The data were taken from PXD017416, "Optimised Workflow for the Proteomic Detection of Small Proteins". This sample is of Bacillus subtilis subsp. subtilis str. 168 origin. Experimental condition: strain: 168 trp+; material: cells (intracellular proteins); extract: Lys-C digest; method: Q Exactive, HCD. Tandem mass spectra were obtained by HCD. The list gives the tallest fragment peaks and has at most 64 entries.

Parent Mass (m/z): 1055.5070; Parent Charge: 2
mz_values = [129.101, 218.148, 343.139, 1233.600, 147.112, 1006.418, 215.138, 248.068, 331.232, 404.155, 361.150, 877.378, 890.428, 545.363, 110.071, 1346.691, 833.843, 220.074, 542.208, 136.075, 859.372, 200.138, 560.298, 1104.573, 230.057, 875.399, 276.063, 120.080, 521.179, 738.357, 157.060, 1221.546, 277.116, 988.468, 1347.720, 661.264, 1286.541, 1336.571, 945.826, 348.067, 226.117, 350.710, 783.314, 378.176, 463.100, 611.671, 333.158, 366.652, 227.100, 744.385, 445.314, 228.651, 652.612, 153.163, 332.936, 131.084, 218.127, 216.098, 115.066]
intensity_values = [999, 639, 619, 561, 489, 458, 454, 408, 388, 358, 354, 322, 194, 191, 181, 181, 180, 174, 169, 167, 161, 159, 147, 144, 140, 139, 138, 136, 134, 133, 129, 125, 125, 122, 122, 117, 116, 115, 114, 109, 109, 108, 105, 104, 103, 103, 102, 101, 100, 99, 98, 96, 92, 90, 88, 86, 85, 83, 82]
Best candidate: C[Carbamidomethyl]SIC[Carbamidomethyl]DKIETIDDDTLIAK [0.99]
Modified residues: carbamidomethylation on C1 and carbamidomethylation on C4 | Formula: C87H148N22O34S2 | Precursor mass error: +1.2 ppm | Intensity explained: 67% | Cleavages seen: 12 of 17 | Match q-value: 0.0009 | Source protein: Uncharacterized protein YlaI (ylaI, O07633) | Location: 6-23 | Taxon: Bacillus subtilis | Measured neutral mass: 2108.999 Da
Matched peaks: 129.101 = y(1)-H2O+; 218.148 = y(2)+; 343.139 = b(3)-H2O+; 1233.600 = y(11)+; 147.112 = y(1)+; 1006.418 = b(8)+; 215.138 = int. TI; 248.068 = b(2)+; 331.232 = y(3)+; 404.155 = int. C[Carbamidomethyl]DK; 361.150 = b(3)+; 877.378 = b(7)+; 890.428 = y(8)+; 545.363 = y(5)+; 1346.691 = y(12)+; 833.843 = b(14)++; 220.074 = a(2)+; 859.372 = b(7)-H2O+; 200.138 = y(2)-H2O+; 1104.573 = y(10)+; 230.057 = b(2)-H2O+; 276.063 = int. C[Carbamidomethyl]D; 521.179 = b(4)+; 783.314 = b(13)++; 333.158 = a(3)+